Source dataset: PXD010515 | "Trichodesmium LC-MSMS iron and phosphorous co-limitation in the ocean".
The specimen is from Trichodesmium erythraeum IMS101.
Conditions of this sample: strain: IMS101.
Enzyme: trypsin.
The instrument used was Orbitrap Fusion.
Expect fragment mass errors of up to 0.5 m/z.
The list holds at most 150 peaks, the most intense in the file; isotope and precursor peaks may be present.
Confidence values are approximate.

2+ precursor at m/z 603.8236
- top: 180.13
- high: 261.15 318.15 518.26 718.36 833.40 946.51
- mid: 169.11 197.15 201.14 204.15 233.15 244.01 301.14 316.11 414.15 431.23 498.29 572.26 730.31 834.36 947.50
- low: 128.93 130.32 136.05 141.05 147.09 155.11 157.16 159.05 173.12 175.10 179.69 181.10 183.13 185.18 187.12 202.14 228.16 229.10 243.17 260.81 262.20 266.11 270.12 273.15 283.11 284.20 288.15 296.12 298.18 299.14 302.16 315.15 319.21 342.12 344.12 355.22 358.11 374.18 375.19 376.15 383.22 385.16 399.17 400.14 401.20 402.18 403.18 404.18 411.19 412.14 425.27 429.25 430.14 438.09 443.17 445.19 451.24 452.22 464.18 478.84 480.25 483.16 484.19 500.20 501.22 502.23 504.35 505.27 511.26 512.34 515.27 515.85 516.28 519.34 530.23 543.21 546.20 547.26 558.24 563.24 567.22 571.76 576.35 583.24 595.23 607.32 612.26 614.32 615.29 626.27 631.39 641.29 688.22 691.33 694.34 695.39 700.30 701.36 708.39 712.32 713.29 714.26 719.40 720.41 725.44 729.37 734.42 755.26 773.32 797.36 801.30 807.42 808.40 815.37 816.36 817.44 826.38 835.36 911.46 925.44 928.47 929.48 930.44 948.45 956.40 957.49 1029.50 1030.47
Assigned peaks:
833.40 y(8)
261.15 b(2)
946.51 y(9)
318.15 y(3)
518.26 y(5)
718.36 y(7)
947.50 y(9) M+1
431.23 y(4)
834.36 y(8) M+1
204.15 y(2)
233.15 a(2)
301.14 y(3)-NH3
414.15 y(4)-NH3
316.11 y(6)++
631.39 y(6)
519.34 y(5) M+1
501.22 y(5)-NH3
929.48 y(9)-NH3
719.40 y(7) M+1
928.47 y(9)-H2O
147.09 y(1)
701.36 y(7)-NH3
374.18 b(3)
930.44 y(9)-NH3 M+1
558.24 b(5)-H2O
243.17 b(2)-H2O
815.37 y(8)-H2O
187.12 y(2)-NH3
502.23 y(5)-NH3 M+1
Candidates, best first:
1. LM(ox)IDSISLNGK (99%)
Formula: C51H91N13O18S; Error: +0.1 ppm; Intensity explained: 40%; Bond coverage: 9 of 10; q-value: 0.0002; Protein: Large ribosomal subunit protein bL21 (rplU, Q10ZG6); Position in protein: 97-107; Species: Trichodesmium erythraeum; Measured neutral mass: 1205.633 Da